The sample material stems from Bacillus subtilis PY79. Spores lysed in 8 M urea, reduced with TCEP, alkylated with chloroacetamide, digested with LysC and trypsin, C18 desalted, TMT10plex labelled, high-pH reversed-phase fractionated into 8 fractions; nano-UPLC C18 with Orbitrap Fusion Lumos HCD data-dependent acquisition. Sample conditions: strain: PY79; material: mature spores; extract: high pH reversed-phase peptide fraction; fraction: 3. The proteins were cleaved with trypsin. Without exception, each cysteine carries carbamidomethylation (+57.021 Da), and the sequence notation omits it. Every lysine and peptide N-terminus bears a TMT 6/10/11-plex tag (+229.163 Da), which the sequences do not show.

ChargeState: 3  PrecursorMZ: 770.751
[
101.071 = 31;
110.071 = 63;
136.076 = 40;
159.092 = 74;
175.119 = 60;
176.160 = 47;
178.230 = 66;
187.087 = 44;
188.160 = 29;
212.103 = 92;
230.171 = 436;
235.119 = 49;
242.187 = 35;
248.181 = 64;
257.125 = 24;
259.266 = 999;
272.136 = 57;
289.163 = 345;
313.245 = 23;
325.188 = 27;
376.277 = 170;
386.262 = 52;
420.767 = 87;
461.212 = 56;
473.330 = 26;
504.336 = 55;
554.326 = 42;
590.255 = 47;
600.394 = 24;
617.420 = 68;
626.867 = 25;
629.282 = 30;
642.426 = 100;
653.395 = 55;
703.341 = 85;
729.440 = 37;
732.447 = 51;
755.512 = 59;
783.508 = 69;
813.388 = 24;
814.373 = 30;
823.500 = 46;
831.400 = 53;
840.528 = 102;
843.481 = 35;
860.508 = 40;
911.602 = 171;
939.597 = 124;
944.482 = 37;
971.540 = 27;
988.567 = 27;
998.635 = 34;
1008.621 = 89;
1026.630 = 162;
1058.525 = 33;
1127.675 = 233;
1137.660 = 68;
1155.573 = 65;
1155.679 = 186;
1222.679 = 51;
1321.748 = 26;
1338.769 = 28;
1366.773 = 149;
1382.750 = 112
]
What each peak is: immonium Q 101.071, y1 175.119, tag ion 230.171, y2-NH3 272.136, y2 289.163, int. PNI 325.188, b6^2 420.767, y4 461.212, b3-NH3 554.326, y5 590.255, b10^2 626.867, b4-NH3 653.395, y6 703.341, a5 755.512, b5 783.508, y7-H2O 813.388, y7-NH3 814.373, b6-NH3 823.500, y7 831.400, b6 840.528, a7 911.602, b7 939.597, y8 944.482, a8 998.635, b8-H2O 1008.621, b8 1026.630, y9 1058.525, a9 1127.675, b9-H2O 1137.660, y10 1155.573, b9 1155.679, a11 1338.769, b11 1366.773
Ranking:
1) RANVLGVSEPNIQIEGN[+0.9840]NR [98%]
Elemental formula: C94[13C]4H165N30[15N]O33
Bonds covered: 13 of 18
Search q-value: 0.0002
Protein's organism: Bacillus subtilis
Neutral mass: 2309.231 Da